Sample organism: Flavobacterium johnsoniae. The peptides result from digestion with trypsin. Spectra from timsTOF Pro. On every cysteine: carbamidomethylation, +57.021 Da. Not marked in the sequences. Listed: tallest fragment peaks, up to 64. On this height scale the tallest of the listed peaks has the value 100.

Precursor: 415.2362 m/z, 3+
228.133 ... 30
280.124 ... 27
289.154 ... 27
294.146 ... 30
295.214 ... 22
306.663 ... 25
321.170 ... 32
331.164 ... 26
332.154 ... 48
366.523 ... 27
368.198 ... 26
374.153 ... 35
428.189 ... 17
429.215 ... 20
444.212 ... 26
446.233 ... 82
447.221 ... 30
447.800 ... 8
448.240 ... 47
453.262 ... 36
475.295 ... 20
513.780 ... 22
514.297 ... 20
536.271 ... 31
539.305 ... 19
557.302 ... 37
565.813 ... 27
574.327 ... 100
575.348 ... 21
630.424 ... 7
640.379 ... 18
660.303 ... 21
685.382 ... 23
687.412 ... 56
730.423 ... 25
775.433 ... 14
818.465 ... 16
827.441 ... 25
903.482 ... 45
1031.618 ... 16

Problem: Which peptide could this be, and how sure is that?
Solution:
  LNISEIKPSSR (prob. 0.99)

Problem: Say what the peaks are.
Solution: 228.133 -> b2+ | 332.154 -> y3-NH3+ | 446.233 -> y4+ | 557.302 -> y5-NH3+ | 565.813 -> y10++ | 574.327 -> y5+ | 687.412 -> y6+ | 903.482 -> y8+

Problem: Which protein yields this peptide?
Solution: Probable ATP-binding protein YbiT (SAMN05444388_10220, A0A1M6XU67), residues 290 to 300 (shared; other genes: 1).

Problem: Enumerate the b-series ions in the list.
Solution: b2.

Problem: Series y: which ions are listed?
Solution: y4, y5, y6, y8 and y10.